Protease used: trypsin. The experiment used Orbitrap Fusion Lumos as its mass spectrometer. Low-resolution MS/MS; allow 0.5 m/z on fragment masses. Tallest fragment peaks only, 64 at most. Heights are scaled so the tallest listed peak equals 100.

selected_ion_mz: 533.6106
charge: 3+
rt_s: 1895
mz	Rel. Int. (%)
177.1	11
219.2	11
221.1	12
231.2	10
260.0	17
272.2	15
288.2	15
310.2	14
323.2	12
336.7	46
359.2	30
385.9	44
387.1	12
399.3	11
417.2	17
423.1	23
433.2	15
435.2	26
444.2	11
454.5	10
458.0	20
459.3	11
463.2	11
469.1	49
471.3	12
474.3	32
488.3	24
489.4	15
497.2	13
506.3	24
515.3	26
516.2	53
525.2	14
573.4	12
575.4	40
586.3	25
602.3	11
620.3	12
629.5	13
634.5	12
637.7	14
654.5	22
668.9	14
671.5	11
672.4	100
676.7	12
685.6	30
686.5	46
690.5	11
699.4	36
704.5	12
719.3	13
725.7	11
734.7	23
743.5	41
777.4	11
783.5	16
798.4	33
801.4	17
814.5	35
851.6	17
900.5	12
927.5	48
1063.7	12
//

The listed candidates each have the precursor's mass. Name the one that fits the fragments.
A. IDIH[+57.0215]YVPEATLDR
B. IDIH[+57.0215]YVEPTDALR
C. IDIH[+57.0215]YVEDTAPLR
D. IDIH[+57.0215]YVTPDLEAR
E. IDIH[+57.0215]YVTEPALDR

The answer is IDIH[+57.0215]YVEPTDALR, option B. Looking at matched b and y ions, we get 12 for A, 17 for B, 13 for C, 10 for D and 11 for E.

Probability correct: 85%
Annotated peaks: 359.2 [y3+], 474.3 [y4+], 575.4 [y5+], 672.4 [y6+], 336.7 [y6++], 801.4 [y7+], 900.5 [y8+], 1063.7 [y9+], 629.5 [y10++], 743.5 [y12++], 699.4 [b5+], 798.4 [b6+], 927.5 [b7+], 288.2 [y2+ or y5++]